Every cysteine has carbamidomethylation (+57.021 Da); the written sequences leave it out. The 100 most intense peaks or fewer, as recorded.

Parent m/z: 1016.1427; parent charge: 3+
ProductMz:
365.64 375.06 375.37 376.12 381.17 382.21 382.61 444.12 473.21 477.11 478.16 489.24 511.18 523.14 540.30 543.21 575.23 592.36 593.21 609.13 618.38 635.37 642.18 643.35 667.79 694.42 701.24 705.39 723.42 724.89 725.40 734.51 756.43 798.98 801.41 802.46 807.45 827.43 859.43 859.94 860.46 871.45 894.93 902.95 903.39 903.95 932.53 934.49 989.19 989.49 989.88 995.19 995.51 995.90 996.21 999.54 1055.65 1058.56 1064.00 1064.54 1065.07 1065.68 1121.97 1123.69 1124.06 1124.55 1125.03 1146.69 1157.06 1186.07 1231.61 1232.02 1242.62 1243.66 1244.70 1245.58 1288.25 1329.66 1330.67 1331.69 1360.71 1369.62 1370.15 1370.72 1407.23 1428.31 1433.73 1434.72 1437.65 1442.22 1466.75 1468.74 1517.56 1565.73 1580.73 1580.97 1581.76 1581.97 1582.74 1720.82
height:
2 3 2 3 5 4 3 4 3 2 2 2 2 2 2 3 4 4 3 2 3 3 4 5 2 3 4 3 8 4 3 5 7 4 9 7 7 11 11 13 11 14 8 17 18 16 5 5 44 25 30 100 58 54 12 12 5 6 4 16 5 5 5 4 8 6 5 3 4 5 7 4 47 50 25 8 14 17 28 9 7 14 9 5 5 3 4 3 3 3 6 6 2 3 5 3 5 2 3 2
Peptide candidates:
* SM[+15.9949]NQSLGADRSAGAAFHSPNVMGTGIYYK - fairly confident, 90%
Mods: oxidation on M2
Calculated monoisotopic mass: 3045.4073 Da
Mass error: -0.3 ppm
Cleavages seen: 12 of 28
Ions assigned:
473.21 y3
477.11 b4
643.35 y5
801.41 y7
807.45 y14 2+
859.43 b17 2+
902.95 b18 2+
932.53 y8
999.54 b20-H2O 2+
1064.00 y20 2+
1123.69 b22 2+
1157.06 y22 2+
1242.62 y11
1329.66 y12
1369.62 b27 2+
1433.73 b15
1434.72 b15 isotope
1466.75 y13
1580.73 b16

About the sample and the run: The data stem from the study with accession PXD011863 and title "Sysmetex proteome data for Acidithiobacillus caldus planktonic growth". The sample was taken from Acidithiobacillus caldus. Recorded for this sample: material: planktonic cells. The sample was digested using trypsin. Source instrument: LTQ Orbitrap Elite. Expect fragment mass errors of up to 0.5 m/z.